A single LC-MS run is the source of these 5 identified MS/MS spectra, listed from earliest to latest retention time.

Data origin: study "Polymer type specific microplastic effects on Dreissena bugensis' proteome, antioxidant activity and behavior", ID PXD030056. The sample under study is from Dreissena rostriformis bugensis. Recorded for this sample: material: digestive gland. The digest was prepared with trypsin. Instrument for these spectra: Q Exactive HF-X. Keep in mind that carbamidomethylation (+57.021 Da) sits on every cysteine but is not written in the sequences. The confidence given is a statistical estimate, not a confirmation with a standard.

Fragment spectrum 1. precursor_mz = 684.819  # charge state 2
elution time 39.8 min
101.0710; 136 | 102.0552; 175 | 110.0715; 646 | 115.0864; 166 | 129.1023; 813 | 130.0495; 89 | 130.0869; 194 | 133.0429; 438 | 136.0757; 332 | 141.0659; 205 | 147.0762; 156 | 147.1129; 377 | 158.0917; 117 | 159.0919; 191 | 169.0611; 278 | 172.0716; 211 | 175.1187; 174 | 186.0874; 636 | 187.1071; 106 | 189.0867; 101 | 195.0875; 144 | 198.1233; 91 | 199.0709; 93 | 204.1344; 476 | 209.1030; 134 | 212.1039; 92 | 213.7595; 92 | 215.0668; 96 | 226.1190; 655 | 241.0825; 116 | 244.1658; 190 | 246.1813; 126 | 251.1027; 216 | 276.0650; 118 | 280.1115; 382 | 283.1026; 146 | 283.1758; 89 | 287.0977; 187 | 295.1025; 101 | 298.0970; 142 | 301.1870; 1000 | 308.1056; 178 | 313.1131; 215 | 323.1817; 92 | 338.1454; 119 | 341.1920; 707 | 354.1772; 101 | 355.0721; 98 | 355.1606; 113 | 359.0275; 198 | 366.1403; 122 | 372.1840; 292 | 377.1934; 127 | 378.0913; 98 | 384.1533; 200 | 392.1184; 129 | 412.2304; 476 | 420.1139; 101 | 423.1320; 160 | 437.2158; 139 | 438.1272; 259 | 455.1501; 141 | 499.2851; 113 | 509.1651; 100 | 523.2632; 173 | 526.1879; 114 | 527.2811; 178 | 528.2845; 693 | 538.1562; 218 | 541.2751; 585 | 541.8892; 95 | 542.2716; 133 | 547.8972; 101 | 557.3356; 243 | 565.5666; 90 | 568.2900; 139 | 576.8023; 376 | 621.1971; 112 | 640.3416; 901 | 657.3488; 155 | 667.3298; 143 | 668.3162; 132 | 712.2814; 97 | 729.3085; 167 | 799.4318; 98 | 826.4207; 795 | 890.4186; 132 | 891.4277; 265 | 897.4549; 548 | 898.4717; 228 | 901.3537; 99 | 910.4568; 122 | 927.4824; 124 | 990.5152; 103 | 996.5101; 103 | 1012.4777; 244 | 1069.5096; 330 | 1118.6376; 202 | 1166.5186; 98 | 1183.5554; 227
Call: ANNGDAWVEAHGK, 99%
Cleavages seen: 11 of 12; Observed mass: 1367.623 Da
Ions assigned:
102.0552 imm(E)
110.0715 imm(H)
129.1023 y1-H2O
130.0869 y1-NH3
147.1129 y1
158.0917 a2
159.0919 imm(W)
169.0611 b2-NH3
186.0874 b2
187.1071 y2-NH3
204.1344 y2
283.1026 b3-NH3
287.0977 int(NGD)
323.1817 y3-H2O
338.1454 int(EAH)
341.1920 y3
412.2304 y4
437.2158 int(VEAH)
455.1501 b5-NH3
523.2632 y5-H2O
526.1879 b6-NH3
541.2751 y5
640.3416 y6
712.2814 b7-NH3
729.3085 b7
826.4207 y7
897.4549 y8
1012.4777 y9
1069.5096 y10
1166.5186 y11-NH3
1183.5554 y11

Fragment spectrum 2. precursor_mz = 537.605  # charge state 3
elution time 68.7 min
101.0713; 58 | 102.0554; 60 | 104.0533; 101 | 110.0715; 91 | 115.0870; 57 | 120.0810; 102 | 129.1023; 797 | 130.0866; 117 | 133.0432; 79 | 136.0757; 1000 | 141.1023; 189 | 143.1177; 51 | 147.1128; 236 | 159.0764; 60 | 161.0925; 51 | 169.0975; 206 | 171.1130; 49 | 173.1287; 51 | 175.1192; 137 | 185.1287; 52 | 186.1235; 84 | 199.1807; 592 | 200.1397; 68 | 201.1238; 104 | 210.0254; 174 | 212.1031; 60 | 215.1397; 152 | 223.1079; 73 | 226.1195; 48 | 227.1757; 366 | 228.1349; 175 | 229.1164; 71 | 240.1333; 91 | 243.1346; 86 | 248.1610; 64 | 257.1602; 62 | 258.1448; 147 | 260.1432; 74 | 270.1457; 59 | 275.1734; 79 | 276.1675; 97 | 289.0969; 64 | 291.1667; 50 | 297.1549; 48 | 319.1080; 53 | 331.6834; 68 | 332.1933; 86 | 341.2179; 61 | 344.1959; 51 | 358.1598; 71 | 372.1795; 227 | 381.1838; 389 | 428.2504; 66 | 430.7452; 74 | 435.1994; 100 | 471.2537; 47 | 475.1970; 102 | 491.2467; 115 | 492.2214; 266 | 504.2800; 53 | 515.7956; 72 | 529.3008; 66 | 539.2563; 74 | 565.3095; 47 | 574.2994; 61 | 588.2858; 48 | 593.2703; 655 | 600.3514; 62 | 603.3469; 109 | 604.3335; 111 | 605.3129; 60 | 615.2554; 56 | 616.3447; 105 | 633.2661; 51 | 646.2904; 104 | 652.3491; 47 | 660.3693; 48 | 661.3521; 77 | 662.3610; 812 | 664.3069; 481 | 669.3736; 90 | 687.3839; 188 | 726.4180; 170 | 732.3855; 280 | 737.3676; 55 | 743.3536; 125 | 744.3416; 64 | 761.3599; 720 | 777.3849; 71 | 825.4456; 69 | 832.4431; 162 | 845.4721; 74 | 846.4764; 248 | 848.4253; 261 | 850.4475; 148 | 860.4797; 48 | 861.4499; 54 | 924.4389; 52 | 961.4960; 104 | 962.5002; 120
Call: MKLNISYPATGCQK, 99%
Cleavages seen: 10 of 13; Observed mass: 1609.793 Da
Ions assigned:
101.0713 imm(Q)
104.0533 imm(M)
129.1023 y1-H2O
130.0866 y1-NH3
133.0432 imm(C(cam))
136.0757 imm(Y)
147.1128 y1
257.1602 y2-H2O
258.1448 y2-NH3
260.1432 b2
270.1457 int(PAT)
275.1734 y2
319.1080 int(TGC)
341.2179 int(LNI)
344.1959 b6 2+
372.1795 y7-H2O 2+
381.1838 y7 2+
428.2504 int(LNIS)
435.1994 y3
475.1970 y4-NH3
492.2214 y4
593.2703 y5
600.3514 b5
615.2554 int(PATGCQ)
646.2904 y6-H2O
664.3069 y6
669.3736 b6-H2O
687.3839 b6
743.3536 y7-H2O
761.3599 y7
832.4431 b7-H2O
850.4475 b7
Probably mixed in: LEDLIAEGSK (2+), giving b2 243.1346, y3 291.1667, b3 358.1598, y5 491.2467, y6 604.3335

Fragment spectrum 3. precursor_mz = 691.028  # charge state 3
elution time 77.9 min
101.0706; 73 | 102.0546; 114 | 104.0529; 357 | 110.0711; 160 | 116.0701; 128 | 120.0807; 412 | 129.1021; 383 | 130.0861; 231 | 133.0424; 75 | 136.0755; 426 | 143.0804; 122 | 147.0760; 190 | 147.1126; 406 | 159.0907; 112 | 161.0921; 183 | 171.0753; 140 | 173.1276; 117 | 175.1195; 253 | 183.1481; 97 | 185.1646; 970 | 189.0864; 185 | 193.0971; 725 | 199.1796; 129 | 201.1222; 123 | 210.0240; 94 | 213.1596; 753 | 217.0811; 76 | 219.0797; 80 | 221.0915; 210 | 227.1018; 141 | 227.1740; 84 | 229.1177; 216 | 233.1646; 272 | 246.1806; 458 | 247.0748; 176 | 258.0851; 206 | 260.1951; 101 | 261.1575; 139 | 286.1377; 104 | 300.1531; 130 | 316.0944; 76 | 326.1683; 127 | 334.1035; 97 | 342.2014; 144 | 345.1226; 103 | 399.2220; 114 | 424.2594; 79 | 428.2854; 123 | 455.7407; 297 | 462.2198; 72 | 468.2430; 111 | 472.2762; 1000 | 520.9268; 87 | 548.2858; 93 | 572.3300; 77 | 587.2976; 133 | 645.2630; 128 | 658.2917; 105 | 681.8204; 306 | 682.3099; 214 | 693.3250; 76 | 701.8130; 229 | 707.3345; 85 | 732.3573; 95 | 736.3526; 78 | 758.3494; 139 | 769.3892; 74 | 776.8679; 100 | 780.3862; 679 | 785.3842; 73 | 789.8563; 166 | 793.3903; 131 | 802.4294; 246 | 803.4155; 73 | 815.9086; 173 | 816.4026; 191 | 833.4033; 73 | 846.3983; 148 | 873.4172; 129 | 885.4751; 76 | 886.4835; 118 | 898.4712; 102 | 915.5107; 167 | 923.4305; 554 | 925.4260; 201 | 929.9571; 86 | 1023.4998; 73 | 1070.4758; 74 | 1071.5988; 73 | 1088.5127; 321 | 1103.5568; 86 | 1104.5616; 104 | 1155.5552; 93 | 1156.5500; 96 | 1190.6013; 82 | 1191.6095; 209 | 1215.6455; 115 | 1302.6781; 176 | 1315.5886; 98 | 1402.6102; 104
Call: VLLDAPCSGSGVISKDPEVK, 99%
Cleavages seen: 13 of 19; Observed mass: 2070.062 Da
Ions assigned:
102.0546 imm(E)
129.1021 y1-H2O
130.0861 y1-NH3
133.0424 imm(C(cam))
147.1126 y1
185.1646 a2
213.1596 b2
246.1806 y2
300.1531 int(LDA)
326.1683 int(PEV)
342.2014 int(LLD)
345.1226 int(PCS)
428.2854 int(VISK)
472.2762 y4
587.2976 y5
769.3892 b7
780.3862 y15 2+
802.4294 y7
815.9086 y16 2+
873.4172 y17 2+
898.4712 y8-NH3
915.5107 y8
929.9571 y18 2+
1071.5988 y10
1156.5500 b12
1215.6455 y12
1302.6781 y13

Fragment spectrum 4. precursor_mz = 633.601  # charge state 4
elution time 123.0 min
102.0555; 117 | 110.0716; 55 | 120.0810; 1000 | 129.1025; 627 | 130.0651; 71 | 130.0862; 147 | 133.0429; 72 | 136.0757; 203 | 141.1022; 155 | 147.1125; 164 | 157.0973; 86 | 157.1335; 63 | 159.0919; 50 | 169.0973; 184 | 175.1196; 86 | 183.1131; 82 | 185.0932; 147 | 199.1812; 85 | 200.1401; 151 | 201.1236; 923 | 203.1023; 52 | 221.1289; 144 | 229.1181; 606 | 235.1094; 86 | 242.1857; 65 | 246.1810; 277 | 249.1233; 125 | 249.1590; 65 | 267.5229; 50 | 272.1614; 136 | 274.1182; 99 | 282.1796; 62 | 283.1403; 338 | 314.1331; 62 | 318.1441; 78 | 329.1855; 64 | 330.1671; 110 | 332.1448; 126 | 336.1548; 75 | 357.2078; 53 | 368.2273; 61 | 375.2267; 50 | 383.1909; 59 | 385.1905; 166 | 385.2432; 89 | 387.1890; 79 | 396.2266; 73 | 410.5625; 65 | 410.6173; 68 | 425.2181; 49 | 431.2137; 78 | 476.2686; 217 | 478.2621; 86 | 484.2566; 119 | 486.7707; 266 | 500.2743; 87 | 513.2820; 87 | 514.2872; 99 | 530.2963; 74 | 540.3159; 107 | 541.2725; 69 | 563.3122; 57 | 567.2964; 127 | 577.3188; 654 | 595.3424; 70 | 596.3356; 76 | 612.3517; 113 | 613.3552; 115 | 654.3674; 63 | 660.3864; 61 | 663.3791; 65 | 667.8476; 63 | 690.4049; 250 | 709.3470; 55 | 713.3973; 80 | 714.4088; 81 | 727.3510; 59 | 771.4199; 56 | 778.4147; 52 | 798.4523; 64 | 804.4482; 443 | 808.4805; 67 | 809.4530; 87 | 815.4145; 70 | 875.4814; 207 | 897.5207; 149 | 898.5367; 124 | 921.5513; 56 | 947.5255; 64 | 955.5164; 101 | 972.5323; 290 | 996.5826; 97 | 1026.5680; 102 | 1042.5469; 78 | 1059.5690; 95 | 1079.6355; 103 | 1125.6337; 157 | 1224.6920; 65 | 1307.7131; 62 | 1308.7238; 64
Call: VETGILKPGMVVTFSPANITTEVK, 99%
Cleavages seen: 19 of 23; Observed mass: 2530.375 Da
Ions assigned:
102.0555 imm(E)
120.0810 imm(F)
129.1025 y1-H2O
130.0862 y1-NH3
141.1022 int(PA-CO)
147.1125 y1
157.0973 int(SP-CO)
169.0973 int(PA)
185.0932 int(SP)
201.1236 a2
203.1023 int(TT)
221.1289 int(TF-CO)
229.1181 b2
235.1094 int(FS)
242.1857 int(LK)
246.1810 y2
249.1233 int(TF)
272.1614 int(TGI)
283.1403 int(PAN)
314.1331 int(TTE-H2O)
318.1441 int(TFS-H2O)
330.1671 b3
332.1448 int(TTE)
336.1548 int(TFS)
357.2078 y3-H2O
375.2267 y3
385.1905 int(PGMV)
385.2432 int(TGIL)
387.1890 b4
396.2266 int(PANI)
431.2137 int(TTEV)
476.2686 y4
478.2621 y9-NH3 2+
484.2566 int(PGMVV)
486.7707 y9 2+
500.2743 b5
530.2963 y10 2+
563.3122 b11 2+
577.3188 y5
595.3424 b6-H2O
613.3552 b6
654.3674 b13-H2O 2+
663.3791 b13 2+
690.4049 y6
771.4199 b15-H2O 2+
804.4482 y7
875.4814 y8
955.5164 y9-NH3
972.5323 y9
1026.5680 b10
1042.5469 y10-NH3
1059.5690 y10
1125.6337 b11
1224.6920 b12
1308.7238 b13-NH3

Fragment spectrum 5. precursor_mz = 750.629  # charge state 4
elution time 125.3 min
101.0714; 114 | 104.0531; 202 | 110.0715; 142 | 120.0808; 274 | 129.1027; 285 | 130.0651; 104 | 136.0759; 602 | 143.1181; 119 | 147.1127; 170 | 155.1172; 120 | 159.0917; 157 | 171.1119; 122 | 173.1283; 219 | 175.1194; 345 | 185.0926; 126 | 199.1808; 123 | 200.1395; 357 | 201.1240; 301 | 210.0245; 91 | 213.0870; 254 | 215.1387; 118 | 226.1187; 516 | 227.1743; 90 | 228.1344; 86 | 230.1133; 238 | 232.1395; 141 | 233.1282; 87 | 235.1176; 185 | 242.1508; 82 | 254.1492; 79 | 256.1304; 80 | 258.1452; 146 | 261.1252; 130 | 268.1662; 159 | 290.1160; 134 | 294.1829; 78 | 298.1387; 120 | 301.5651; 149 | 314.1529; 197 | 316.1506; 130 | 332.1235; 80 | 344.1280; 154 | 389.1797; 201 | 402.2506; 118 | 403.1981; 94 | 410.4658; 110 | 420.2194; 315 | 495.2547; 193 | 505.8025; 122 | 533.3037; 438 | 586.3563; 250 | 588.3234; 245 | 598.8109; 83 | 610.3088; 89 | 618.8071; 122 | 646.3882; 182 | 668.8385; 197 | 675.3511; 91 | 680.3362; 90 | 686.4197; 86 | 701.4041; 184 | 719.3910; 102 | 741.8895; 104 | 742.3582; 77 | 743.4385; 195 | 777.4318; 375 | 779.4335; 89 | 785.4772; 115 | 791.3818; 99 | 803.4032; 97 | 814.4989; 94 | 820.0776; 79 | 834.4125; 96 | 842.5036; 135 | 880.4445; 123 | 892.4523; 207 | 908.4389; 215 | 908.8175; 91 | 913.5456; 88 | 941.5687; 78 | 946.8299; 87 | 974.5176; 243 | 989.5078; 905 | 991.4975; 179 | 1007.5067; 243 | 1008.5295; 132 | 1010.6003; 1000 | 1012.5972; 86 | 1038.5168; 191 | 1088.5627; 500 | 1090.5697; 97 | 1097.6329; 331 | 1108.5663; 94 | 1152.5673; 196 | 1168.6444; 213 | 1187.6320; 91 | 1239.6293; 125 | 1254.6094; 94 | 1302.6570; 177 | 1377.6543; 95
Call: ATLQGHGGWVTQIATTPQYPDMILSASR, 90%
Cleavages seen: 13 of 27; Observed mass: 2998.487 Da
Ions assigned:
101.0714 imm(Q)
104.0531 imm(M)
110.0715 imm(H)
136.0759 imm(Y)
159.0917 imm(W)
175.1194 y1
268.1662 b3-H2O
344.1280 int(PDM)
389.1797 int(PQY)
403.1981 y4-NH3
420.2194 y4
495.2547 y9 2+
533.3037 y5
618.8071 b12 2+
646.3882 y6
675.3511 b13 2+
680.3362 y12-H2O 2+
777.4318 y7
803.4032 b16-NH3 2+
880.4445 a9
892.4523 y8
908.4389 b9
989.5078 y9
1007.5067 b10
1108.5663 b11
1152.5673 y10